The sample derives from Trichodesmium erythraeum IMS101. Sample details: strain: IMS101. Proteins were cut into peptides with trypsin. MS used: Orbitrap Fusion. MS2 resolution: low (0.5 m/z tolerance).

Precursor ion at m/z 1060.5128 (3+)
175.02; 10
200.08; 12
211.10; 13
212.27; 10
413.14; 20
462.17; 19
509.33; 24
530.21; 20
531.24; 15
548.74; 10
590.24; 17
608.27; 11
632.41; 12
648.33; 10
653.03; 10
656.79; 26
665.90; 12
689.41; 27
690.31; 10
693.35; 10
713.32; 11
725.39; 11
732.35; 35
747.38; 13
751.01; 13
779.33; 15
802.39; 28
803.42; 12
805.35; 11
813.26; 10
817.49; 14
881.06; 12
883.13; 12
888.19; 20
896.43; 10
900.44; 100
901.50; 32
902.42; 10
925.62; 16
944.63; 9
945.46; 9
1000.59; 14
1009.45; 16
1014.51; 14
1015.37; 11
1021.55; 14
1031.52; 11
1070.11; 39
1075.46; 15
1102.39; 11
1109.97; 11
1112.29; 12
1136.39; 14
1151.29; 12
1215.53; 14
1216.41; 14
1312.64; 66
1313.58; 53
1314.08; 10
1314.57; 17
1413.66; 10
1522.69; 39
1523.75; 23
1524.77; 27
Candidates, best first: {"NLPHQVISEGM[Oxidation]GYSQPLPNSNPASDINQR": "confident"}
PTMs: oxidation on M11; Calculated monoisotopic mass: 3178.5102 Da; Explained intensity: 52%; Bonds covered: 13 of 28; Protein's organism: Trichodesmium erythraeum
Labelled peaks:
175.02: y1
200.08: a2
211.10: b2-NH3
462.17: b4
530.21: y4
590.24: b5
608.27: y11++
656.79: y12++
689.41: b6
690.31: b6 isotope
732.35: y6
802.39: b7
900.44: y8
901.50: y8 isotope
925.62: b17-H2O++
1014.51: y9
1015.37: y9 isotope
1075.46: b10
1215.53: y11
1312.64: y12
1313.58: y12 isotope
1522.69: y14
1523.75: y14 isotope